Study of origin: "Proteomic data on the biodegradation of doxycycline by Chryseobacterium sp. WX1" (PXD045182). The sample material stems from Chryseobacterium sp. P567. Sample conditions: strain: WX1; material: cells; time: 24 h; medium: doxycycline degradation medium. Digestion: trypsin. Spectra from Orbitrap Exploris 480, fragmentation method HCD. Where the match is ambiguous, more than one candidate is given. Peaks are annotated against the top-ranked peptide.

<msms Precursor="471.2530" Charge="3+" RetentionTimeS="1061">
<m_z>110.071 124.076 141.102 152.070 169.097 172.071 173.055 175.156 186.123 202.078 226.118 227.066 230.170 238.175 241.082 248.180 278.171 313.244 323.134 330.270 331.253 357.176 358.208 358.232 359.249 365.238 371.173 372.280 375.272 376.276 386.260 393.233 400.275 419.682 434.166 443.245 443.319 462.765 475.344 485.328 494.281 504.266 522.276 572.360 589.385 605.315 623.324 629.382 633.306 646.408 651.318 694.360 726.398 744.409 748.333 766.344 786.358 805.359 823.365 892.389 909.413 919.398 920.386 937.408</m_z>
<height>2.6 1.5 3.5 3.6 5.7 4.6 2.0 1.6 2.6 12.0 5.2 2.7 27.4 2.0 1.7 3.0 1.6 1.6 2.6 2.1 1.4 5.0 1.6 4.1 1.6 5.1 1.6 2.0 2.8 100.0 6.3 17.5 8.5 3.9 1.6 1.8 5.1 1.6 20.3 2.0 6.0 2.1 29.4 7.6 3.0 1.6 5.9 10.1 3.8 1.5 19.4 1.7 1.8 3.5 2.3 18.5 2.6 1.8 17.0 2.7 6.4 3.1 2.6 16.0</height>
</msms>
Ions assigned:
376.28 → y1
475.34 → y2
238.18 → y2^2
589.39 → y3
646.41 → y4
393.23 → b1
522.28 → b2
651.32 → b3
766.34 → b4
823.37 → b5
937.41 → b6
359.25 → y1-17
572.36 → y3-17
629.38 → y4-17
744.41 → y5-17
504.27 → b2-18
633.31 → b3-18
748.33 → b4-18
805.36 → b5-18
919.40 → b6-18
920.39 → b6-17
365.24 → a1
494.28 → a2
623.32 → a3
909.41 → a6
172.07 → internal GN
173.06 → internal DG
230.17 → tag ion
ID: (tmt)-YEEDGNVK(tmt), probability 0.99
Molecular formula: C56[13C]8H100N12[15N]2O21; Matched intensity: 75%; Bonds covered: 7 of 7; Stretches of unproven order: none